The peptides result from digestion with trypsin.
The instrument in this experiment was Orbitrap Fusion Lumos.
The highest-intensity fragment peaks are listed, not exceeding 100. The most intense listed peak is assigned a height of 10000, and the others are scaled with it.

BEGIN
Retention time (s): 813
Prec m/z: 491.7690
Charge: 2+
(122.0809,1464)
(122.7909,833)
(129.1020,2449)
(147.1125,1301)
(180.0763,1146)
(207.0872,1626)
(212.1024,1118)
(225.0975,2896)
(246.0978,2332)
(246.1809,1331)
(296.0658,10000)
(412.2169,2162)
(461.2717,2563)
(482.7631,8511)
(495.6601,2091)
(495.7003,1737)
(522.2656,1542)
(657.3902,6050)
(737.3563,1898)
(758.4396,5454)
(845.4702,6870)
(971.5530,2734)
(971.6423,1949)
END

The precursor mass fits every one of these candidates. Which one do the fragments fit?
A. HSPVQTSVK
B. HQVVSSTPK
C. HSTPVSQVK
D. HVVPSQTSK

C (HSTPVSQVK).

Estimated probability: 0.99
Identified fragments:
- y1-18, 129.1020
- y1, 147.1125
- b2-18, 207.0872
- b4^2+, 212.1024
- b2, 225.0975
- y2, 246.1809
- internal PVSQ, 412.2169
- y4, 461.2717
- parent-18^2+, 482.7631
- b5, 522.2656
- y6, 657.3902
- b7, 737.3563
- y7, 758.4396
- y8, 845.4702